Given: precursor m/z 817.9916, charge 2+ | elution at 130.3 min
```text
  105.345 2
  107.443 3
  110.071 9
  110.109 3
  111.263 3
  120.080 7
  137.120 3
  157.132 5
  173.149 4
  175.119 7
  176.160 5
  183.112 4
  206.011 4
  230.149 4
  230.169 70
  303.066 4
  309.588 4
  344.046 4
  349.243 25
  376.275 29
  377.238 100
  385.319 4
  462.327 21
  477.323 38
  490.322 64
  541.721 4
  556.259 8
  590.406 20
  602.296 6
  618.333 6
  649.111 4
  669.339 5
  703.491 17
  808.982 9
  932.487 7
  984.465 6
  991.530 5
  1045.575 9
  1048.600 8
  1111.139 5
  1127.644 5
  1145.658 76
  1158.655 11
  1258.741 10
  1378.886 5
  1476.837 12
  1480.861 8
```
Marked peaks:
* 120.08 = imm(F)
* 230.17 = whole tag
* 349.24 = a1
* 376.28 = y1
* 377.24 = b1
* 462.33 = a2
* 477.32 = y2
* 490.32 = b2
* 556.26 = internal-PSEEL
* 590.41 = y3
* 669.34 = internal-PSEELI
* 703.49 = y4
* 808.98 = prec-H2O^2
* 932.49 = b6
* 1045.58 = b7
* 1048.60 = y7
* 1127.64 = y8-H2O
* 1145.66 = y8
* 1158.66 = b8
* 1258.74 = y9
Possible peptides: {"(+229.16)-FIPSEELITK(+229.16)": "99%"}
Monoisotopic mass: 1633.9697 Da
Precursor mass error: -0.6 ppm
Matched intensity: 80%
Cleavages seen: 7 of 9
Protein's organism: Felis catus
Residues whose order the peaks leave open: S4-E6

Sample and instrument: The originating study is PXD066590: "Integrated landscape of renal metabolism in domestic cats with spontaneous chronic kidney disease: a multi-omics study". Species of origin: Felis catus. Conditions of this sample: material: kidney cortex. The enzyme used for digestion was trypsin. The instrument was Orbitrap Fusion Lumos.